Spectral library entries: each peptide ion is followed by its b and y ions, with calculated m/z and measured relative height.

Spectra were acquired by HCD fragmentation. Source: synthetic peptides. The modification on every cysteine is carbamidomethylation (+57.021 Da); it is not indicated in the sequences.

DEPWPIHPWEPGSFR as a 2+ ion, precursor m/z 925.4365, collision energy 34
<pre>
175.119 (9) y1
245.077 (15) b2
322.187 (1) y2
342.130 (14) b3
409.219 (1) y3
466.241 (1) y4
488.238 (4) y8++
528.209 (3) b4
556.767 (7) y9++
563.294 (38) y5
625.262 (4) b5
661.836 (17) y11++
692.336 (6) y6
738.346 (2) b6
754.875 (3) y12++
803.402 (4) y13++
875.405 (5) b7
878.416 (8) y7
975.468 (100) y8
1112.527 (27) y9
1158.537 (1) b9
1225.611 (8) y10
1287.579 (1) b10
1322.664 (40) y11
1508.743 (4) y12
1605.796 (1) y13
</pre>

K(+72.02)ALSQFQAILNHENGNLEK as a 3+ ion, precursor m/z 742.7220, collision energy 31
<pre>
147.113 (27) y1
252.145 (1) y4++
272.160 (100) b2
276.155 (25) y2
374.205 (5) b6++
385.245 (72) b3
389.239 (10) y3
402.198 (1) y7++
438.235 (2) b7++
470.728 (6) y8++
472.277 (12) b4
473.753 (4) b8++
503.282 (3) y4
527.749 (8) y9++
530.295 (1) b9++
560.304 (9) y5
584.291 (10) y10++
600.335 (7) b5
640.833 (1) y11++
674.347 (14) y6
676.352 (14) y12++
712.388 (1) b12++
740.381 (4) y13++
747.404 (4) b6
803.389 (17) y7
813.915 (17) y14++
862.442 (4) b15++
875.462 (4) b7
877.945 (7) y15++
919.463 (1) b16++
921.461 (30) y16++
940.448 (16) y8
946.499 (6) b8
976.005 (1) b17++
978.003 (21) y17++
1013.521 (13) y18++
1054.491 (24) y9
1167.575 (22) y10
1172.667 (1) b10
1280.659 (11) y11
1351.696 (17) y12
1479.755 (6) y13
1626.823 (2) y14
1666.855 (1) b14
</pre>

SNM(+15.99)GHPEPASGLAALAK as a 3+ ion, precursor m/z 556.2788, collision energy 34
<pre>
147.113 (34) y1
202.082 (34) b2
218.150 (45) y2
331.234 (26) y3
349.118 (4) b3
385.150 (13) b7++
402.271 (34) y4
406.139 (2) b4
433.677 (12) b8++
449.771 (31) y10++
469.195 (6) b9++
473.308 (74) y5
541.222 (6) b11++
543.198 (33) b5
562.819 (3) y12++
586.392 (19) y6
631.349 (3) y13++
633.283 (3) b13++
640.251 (3) b6
643.414 (50) y7
730.446 (100) y8
733.377 (11) y15++
769.293 (39) b7
790.398 (4) y16++
801.483 (32) y9
866.346 (3) b8
898.536 (61) y10
937.383 (10) b9
1027.578 (3) y11
1081.437 (13) b11
1124.631 (39) y12
</pre>

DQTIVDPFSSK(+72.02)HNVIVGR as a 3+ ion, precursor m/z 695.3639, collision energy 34
<pre>
175.119 (6) y1
232.140 (16) y2
244.093 (45) b2
331.209 (13) y3
345.140 (21) b3
397.735 (4) y7++
444.293 (16) y4
458.225 (2) b4
497.793 (3) y8++
541.309 (4) y9++
543.361 (7) y5
584.825 (16) y10++
657.404 (19) y6
658.359 (10) y11++
706.886 (100) y12++
764.399 (25) y13++
794.463 (29) y7
813.934 (20) y14++
870.476 (5) y15++
920.999 (7) y16++
994.579 (10) y8
1081.611 (19) y9
1168.643 (29) y10
1315.712 (9) y11
1412.765 (20) y12
1527.791 (6) y13
1626.860 (2) y14
</pre>

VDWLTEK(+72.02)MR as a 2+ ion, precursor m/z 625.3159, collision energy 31
<pre>
175.119 (11) y1
215.103 (13) b2
306.159 (6) y2
368.687 (1) y5++
401.182 (24) b3
506.276 (16) y3
514.266 (5) b4
518.268 (2) y7++
635.318 (22) y4
736.366 (100) y5
849.450 (45) y6
944.472 (1) b7
1035.529 (22) y7
1150.556 (11) y8
</pre>

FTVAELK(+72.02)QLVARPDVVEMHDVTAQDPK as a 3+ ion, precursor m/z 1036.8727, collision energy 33
<pre>
147.113 (13) y1
244.166 (100) y2
249.123 (25) b2
348.192 (13) b3
359.193 (5) y3
419.229 (8) b4
487.251 (6) y4
505.749 (3) y9++
548.271 (8) b5
558.288 (7) y5
571.269 (2) y10++
659.336 (12) y6
661.356 (5) b6
758.404 (11) y7
840.898 (2) y15++
861.472 (3) b7
873.431 (15) y8
918.949 (6) y16++
954.468 (10) y17++
984.544 (1) b17++
989.530 (4) b8
1004.002 (15) y18++
1010.490 (11) y9
1060.544 (12) y19++
1124.573 (13) y20++
1141.531 (8) y10
1176.107 (7) b20++
1224.631 (36) y21++
1225.641 (14) b21++
1270.573 (5) y11
1281.173 (18) y22++
1345.695 (18) y23++
1369.642 (2) y12
1375.713 (2) b24++
1381.213 (19) y24++
1428.821 (5) b12
1430.747 (8) y25++
1433.226 (10) b25++
1468.710 (5) y13
1640.901 (5) b14
1680.790 (5) y15
1968.080 (2) b17
</pre>

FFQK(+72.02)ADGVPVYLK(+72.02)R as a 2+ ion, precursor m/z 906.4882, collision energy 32
<pre>
175.119 (19) y1
295.144 (15) b2
375.235 (9) y2
423.203 (16) b3
488.319 (5) y3
595.332 (1) y10++
623.319 (11) b4
651.382 (13) y4
694.356 (4) b5
759.420 (1) y12++
809.383 (2) b6
847.504 (100) y6
866.404 (4) b7
946.572 (7) y7
965.473 (4) b8
1003.594 (26) y8
1118.620 (27) y9
1161.594 (1) b10
1189.658 (39) y10
1389.774 (14) y11
1437.741 (1) b12
1517.832 (1) y12
1637.857 (1) b13
1664.901 (1) y13
</pre>

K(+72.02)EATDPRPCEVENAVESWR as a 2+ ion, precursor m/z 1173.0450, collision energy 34
<pre>
175.119 (81) y1
330.166 (28) b2
401.203 (16) b3
448.230 (81) y3
577.273 (14) y4
617.278 (20) b5
676.341 (9) y5
747.378 (15) y6
861.421 (48) y7
870.432 (11) b7
884.912 (100) b15++
990.464 (28) y8
1089.532 (44) y9
1768.817 (15) b15
</pre>

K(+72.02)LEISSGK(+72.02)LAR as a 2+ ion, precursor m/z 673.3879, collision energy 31
<pre>
175.119 (15) y1
246.156 (5) y2
308.692 (1) y5++
314.207 (57) b2
359.240 (5) y3
394.213 (1) b7++
395.725 (1) y7++
443.250 (66) b3
494.271 (1) b8++
556.334 (5) b4
559.356 (2) y4
616.378 (10) y5
643.366 (5) b5
703.410 (26) y6
730.398 (1) b6
787.420 (1) b7
790.442 (70) y7
903.526 (58) y8
1032.568 (100) y9
1145.652 (18) y10
1171.657 (1) b10
</pre>